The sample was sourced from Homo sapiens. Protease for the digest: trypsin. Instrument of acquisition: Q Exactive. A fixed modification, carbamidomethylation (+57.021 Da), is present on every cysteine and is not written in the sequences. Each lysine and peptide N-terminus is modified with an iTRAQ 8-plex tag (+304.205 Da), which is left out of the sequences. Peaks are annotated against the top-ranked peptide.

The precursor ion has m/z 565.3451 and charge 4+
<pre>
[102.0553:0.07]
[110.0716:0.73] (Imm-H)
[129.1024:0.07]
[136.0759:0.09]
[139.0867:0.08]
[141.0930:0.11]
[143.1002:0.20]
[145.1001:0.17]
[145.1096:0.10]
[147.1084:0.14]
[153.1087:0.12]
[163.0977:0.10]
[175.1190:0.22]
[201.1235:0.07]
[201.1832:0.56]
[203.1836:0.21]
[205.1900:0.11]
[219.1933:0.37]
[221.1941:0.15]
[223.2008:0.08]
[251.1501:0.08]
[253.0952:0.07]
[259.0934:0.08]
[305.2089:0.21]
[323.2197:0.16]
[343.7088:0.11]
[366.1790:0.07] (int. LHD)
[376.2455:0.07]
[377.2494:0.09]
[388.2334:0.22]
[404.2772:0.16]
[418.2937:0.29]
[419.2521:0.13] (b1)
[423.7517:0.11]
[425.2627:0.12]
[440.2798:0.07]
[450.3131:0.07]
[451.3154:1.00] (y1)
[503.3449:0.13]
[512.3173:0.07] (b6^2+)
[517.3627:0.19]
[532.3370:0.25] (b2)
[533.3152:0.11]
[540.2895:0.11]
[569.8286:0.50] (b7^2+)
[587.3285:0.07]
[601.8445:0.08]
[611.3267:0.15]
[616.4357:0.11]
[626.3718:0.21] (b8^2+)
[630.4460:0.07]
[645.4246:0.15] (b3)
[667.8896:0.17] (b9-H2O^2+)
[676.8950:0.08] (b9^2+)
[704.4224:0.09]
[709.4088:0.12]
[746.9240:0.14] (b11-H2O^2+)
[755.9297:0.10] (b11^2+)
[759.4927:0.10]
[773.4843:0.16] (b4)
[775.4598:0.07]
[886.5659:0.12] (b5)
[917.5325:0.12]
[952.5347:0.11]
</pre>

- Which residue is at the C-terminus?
  It is lysine (K).

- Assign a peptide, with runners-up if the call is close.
  NILQLHDLTTGALLK 0.99